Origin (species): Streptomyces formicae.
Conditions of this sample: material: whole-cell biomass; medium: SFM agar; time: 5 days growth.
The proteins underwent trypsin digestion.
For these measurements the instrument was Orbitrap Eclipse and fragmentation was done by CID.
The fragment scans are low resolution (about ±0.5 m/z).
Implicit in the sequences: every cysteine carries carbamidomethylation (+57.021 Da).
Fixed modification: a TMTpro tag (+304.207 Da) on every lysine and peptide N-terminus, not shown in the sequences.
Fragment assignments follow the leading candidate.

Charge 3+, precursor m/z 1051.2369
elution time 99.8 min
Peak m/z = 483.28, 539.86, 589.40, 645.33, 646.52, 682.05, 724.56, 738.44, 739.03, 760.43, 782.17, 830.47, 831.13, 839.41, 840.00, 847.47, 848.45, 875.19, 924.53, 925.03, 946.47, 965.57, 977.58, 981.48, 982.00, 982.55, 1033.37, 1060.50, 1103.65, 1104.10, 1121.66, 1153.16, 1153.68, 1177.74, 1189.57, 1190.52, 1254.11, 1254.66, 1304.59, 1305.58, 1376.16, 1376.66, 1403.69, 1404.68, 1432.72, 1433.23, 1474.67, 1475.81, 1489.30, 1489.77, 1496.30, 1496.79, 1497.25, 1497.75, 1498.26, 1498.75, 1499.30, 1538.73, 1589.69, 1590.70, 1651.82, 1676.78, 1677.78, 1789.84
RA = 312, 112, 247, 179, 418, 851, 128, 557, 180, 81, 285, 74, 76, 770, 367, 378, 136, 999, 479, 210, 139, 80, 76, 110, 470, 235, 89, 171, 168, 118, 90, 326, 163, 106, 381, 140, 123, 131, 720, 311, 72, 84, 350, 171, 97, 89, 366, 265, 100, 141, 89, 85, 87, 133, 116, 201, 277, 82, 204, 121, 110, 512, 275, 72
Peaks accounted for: 645.33 = y5, 760.43 = y6 +D, 847.47 = y7 +S, 946.47 = y8 +V, 1060.50 = y9 +N, 1189.57 = y10 +E, 1304.59 = y11 +D, 1403.69 = y12 +V, 1474.67 = y13 +A, 1589.69 = y14 +D, 1676.78 = y15 +S, 1789.84 = y16 +I, 965.57 = b3 +KLD, 483.28 = b3²⁺, 539.86 = b4²⁺ +L, 1177.74 = b5 +V, 589.40 = b5²⁺, 646.52 = b6²⁺ +N, 682.05 = b7²⁺ +A, 782.17 = b9²⁺ +IS, 840.00 = b10²⁺ +D, 875.19 = b11²⁺ +A, 924.53 = b12²⁺ +V, 982.00 = b13²⁺ +D, 1103.65 = b15²⁺ +EN, 1153.16 = b16²⁺ +V, 1254.66 = b18²⁺ +SD, 1376.66 = b20²⁺ +ED, 1432.72 = b21²⁺ +I, 1489.77 = b22²⁺ +L, 848.45 = y7 M+1, 1190.52 = y10 M+1, 1305.58 = y11 M+1, 1404.68 = y12 M+1, 1475.81 = y13 M+1, 1590.70 = y14 M+1, 1677.78 = y15 M+1
Proposed peptides:
#1 KLDLVNAISDAVDENVSDEDILR 99%
Modifications: only the fixed ones | Elemental formula: C123[13C]14H229N31[15N]4O48 | Calculated monoisotopic mass: 3150.6905 Da | Error: -0.5 ppm | Share of listed intensity explained: 71% | Cleavages seen: 19 of 22 | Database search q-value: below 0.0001 | Residues the ladder does not order: K1-D3, E19-D20